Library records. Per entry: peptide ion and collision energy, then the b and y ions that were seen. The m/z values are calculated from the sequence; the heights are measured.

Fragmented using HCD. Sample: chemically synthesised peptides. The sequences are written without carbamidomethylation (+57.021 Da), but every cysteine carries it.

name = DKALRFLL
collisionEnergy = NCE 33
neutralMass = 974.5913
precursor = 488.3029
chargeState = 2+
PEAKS
132.102(60) = y1+,
244.129(100) = b2+,
315.166(80) = b3+,
422.756(70) = b7++,
430.789(90) = y7++,
548.355(100) = y4+,
584.352(50) = b5+,
661.440(340) = y5+,
731.420(40) = b6+,
732.477(999) = y6+,
844.504(30) = b7+

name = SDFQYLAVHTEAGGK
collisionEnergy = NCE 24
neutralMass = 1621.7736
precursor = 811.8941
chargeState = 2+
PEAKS
147.113(60) = y1+,
204.134(40) = y2+,
261.156(150) = y3+,
332.193(180) = y4+,
350.135(190) = b3+,
461.235(90) = y5+,
478.193(370) = b4+,
491.769(20) = y10++,
562.283(250) = y6+,
573.301(80) = y11++,
637.330(160) = y12++,
641.257(400) = b5+,
699.342(679) = y7+,
710.865(669) = y13++,
754.341(240) = b6+,
768.378(50) = y14++,
798.410(609) = y8+,
825.378(230) = b7+,
869.448(999) = y9+,
924.446(110) = b8+,
982.532(789) = y10+,
1061.505(100) = b9+,
1145.595(619) = y11+,
1162.553(40) = b10+,
1273.654(80) = y12+,
1291.595(90) = b11+,
1362.632(90) = b12+,
1419.654(30) = b13+,
1476.675(30) = b14+

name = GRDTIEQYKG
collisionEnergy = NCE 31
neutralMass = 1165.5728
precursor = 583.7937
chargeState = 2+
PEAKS
204.134(619) = y2+,
214.130(20) = b2+,
329.157(60) = b3+,
336.669(100) = b6++,
367.198(200) = y3+,
400.698(80) = b7++,
430.204(70) = b4+,
482.230(40) = b8++,
495.256(70) = y4+,
543.289(270) = b5+,
546.278(40) = b9++,
555.283(60) = y9++,
624.299(50) = y5+,
672.331(659) = b6+,
800.390(999) = b7+,
838.430(30) = y7+,
953.457(40) = y8+,
963.453(869) = b8+